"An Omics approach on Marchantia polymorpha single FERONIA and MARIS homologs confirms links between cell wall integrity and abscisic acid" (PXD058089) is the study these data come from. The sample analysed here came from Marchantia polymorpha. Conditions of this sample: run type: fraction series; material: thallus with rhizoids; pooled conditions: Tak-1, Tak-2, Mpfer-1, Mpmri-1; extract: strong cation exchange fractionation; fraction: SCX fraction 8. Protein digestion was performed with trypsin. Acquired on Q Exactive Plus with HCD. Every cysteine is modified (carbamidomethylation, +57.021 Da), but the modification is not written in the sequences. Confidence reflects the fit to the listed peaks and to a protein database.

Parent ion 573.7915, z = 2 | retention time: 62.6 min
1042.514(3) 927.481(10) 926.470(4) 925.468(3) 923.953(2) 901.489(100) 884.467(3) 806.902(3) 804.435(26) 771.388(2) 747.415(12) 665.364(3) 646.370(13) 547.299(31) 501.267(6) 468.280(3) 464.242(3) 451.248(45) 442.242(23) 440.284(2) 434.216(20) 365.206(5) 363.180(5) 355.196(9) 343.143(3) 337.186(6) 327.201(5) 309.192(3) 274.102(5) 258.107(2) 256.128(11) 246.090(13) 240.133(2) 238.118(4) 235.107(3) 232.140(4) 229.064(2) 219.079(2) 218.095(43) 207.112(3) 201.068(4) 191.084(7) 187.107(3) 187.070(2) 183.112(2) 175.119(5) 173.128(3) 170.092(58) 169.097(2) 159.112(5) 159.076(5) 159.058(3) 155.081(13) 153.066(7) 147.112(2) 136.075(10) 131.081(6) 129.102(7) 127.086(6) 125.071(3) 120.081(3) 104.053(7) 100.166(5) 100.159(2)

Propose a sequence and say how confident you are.
NMPGTVIAMGR
Confidence in the match: 99%
Runners-up: none close

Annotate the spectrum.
[(104.05, "immonium M"), (127.09, "PG-CO internal"), (131.08, "GT-CO internal"), (155.08, "PG internal"), (159.08, "GT internal"), (175.12, "y1+"), (218.10, "a2+"), (229.06, "b2-NH3+"), (232.14, "y2+"), (238.12, "PGT-H2O internal"), (246.09, "b2+"), (256.13, "PGT internal"), (343.14, "b3+"), (355.20, "PGTV internal"), (363.18, "y3+"), (365.21, "y7-H2O++"), (434.22, "y4+"), (442.24, "y9-H2O++"), (451.25, "y9++"), (468.28, "PGTVI internal"), (547.30, "y5+"), (646.37, "y6+"), (747.42, "y7+"), (804.44, "y8+"), (884.47, "y9-NH3+"), (901.49, "y9+")]

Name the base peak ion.
The peak at m/z 901.489 belongs to y9+, i.e. the last 9 residues (PGTVIAMGR), charge 1+.